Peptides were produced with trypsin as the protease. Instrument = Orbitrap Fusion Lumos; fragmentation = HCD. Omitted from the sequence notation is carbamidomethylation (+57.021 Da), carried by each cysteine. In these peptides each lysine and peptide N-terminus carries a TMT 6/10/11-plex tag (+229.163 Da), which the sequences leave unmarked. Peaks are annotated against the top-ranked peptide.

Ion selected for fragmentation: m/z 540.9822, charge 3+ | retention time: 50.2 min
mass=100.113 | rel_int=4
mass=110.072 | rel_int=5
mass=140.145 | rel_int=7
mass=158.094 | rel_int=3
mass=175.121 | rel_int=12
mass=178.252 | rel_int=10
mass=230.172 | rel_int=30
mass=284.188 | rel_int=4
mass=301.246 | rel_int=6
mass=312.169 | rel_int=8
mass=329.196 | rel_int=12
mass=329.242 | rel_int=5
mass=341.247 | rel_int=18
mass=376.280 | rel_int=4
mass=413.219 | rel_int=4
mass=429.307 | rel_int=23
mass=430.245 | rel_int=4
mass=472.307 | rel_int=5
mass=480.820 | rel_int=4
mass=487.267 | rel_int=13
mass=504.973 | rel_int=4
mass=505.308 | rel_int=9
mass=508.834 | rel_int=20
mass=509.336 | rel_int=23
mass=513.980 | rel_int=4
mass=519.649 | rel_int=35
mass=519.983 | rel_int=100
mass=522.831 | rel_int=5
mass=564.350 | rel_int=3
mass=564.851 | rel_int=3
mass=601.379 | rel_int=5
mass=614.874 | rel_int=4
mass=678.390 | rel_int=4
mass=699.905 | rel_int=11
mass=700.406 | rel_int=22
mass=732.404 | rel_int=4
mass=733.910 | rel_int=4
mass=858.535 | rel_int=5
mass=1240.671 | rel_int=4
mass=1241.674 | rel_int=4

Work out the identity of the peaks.
- 175.121: y1 +R
- 329.196: y3 +PG
- 430.245: y4 +T
- 329.242: b1 +V
- 472.307: b4++ +QKE
- 522.831: b5++ +T
- 158.094: y1-NH3
- 312.169: y3-NH3
- 413.219: y4-NH3
- 301.246: a1
- 429.307: a2
- 519.649: parent-CH4SO+++
- 230.172: intact tag

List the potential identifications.
VQKETM[Oxidation]TPGR [99%]

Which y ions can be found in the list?
y1, y3 and y4.

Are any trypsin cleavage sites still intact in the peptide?
Missed cleavage count: 1; located after K3.

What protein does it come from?
ABC transporter related (Dhaf_2258, B8FSS8), residues 246 to 255.